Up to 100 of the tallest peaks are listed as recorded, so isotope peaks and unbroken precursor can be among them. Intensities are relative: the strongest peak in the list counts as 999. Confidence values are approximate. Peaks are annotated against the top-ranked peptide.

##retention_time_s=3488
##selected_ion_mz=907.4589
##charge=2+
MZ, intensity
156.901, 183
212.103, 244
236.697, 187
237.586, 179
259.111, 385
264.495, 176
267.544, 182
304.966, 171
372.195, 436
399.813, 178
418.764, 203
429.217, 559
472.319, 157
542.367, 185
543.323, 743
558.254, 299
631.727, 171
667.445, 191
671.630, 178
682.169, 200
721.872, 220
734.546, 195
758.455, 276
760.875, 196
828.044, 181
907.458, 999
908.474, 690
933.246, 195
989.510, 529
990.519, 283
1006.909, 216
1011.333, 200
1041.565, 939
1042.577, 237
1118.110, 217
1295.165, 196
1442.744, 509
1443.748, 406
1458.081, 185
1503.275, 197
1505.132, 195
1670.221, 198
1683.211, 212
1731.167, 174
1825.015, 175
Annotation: NP internal (212.103); b2 (259.111); b3 (372.195); b4 (429.217); y5 (543.323); b5 (558.254); y14++ (721.872); y7 (758.455); parent++ (907.458); y10 (1041.565); y10 isotope (1042.577); y14 (1442.744); y14 isotope (1443.748)
Candidates:
- [Formyl]-VMLGETNPADSKPGTIR (low)
Observed mass: 1812.903 Da

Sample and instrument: Sample organism: Mus musculus. Sample details: strain: CD-1 IGS. The digestion used trypsin. MS instrument: Orbitrap Fusion.